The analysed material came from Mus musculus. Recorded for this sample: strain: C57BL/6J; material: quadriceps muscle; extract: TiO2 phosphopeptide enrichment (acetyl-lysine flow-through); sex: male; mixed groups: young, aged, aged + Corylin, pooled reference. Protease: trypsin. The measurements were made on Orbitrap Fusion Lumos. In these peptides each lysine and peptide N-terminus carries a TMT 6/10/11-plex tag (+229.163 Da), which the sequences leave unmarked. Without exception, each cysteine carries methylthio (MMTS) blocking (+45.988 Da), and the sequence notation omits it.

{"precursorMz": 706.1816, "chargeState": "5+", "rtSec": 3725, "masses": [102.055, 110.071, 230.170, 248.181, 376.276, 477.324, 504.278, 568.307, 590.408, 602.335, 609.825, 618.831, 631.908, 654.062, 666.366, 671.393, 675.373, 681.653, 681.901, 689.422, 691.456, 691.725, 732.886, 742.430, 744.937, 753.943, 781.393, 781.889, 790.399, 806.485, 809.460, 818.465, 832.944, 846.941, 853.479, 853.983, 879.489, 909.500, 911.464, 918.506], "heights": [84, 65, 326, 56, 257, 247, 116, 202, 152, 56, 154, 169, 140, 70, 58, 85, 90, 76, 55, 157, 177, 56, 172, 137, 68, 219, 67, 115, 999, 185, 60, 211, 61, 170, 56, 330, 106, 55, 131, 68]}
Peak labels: y_1 +K 376.276, y_2 +T 477.324, y_3 +L 590.408, y_4 +T 691.456, y_5 +N(deam) 806.485, y_7++ +KV 631.908, y_8++ +D 689.422, y_9++ +E 753.943, y_10++ +E 818.465, y_11++ +A 853.983, b_4 671.393, b_5 +A 742.430, b_6 +H 879.489, b_7++ +Q 504.278, b_8++ +Q 568.307, b_9++ +T 618.831, b_10++ +L 675.373, b_11++ +D 732.886, b_12++ +D 790.399, b_13++ +L 846.941, y_9-H2O++ 744.937, y_10-H2O++ 809.460, y_12-NH3++ 909.500, b_9-H2O++ 609.825, b_10-H2O++ 666.366, b_12-H2O++ 781.393, b_12-NH3++ 781.889, internal EDK 602.335, immonium E 102.055, immonium H 110.071, tag ion 230.170
What it could be:
1. ALQEAHQQTLDDLQAEEDKVN(deam)TLTK (firm, 98%)
PTMs: deamidation on N21; Molecular formula: C143[13C]12H255N36[15N]3O53; Mass error: -1.6 ppm; Share of listed intensity explained: 90%; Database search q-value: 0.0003; Observed mass: 3525.872 Da; Residues whose order the peaks leave open: A1-E4, K19-V20